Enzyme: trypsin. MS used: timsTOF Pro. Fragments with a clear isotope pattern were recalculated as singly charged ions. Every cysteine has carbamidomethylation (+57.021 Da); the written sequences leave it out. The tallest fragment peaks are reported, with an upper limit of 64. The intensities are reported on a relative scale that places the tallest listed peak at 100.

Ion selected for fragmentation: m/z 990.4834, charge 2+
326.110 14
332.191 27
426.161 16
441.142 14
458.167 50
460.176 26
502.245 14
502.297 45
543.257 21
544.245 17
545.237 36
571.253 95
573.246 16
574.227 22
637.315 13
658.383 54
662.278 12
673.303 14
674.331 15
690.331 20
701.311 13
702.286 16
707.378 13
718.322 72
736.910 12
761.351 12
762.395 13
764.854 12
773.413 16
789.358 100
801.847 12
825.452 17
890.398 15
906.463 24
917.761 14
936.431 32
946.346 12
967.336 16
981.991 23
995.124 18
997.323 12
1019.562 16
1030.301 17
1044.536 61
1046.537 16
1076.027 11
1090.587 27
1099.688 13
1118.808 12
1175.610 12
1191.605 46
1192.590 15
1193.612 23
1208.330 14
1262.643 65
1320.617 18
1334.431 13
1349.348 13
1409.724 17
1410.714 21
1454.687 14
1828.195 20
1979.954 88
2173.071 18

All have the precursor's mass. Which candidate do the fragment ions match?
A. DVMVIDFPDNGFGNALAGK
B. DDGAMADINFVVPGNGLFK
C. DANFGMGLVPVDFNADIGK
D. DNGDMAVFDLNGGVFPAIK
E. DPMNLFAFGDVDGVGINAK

E (DPMNLFAFGDVDGVGINAK). Compare the matched b and y ions: 0 for A, 0 for B, 0 for C, 0 for D and 13 for E.

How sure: 0.99
Marked peaks: b7 789.358, b5 571.253, parent 1979.954, b6 718.322, y13 1262.643, y11 1044.536, y7 658.383, b4 458.167, y12 1191.605, y5 502.297, b8 936.431, y3 332.191, a5 543.257, a6 690.331, y14 1409.724, y8 773.413, internal PMNLFA 674.331, b4-17 441.142, b3-18 326.110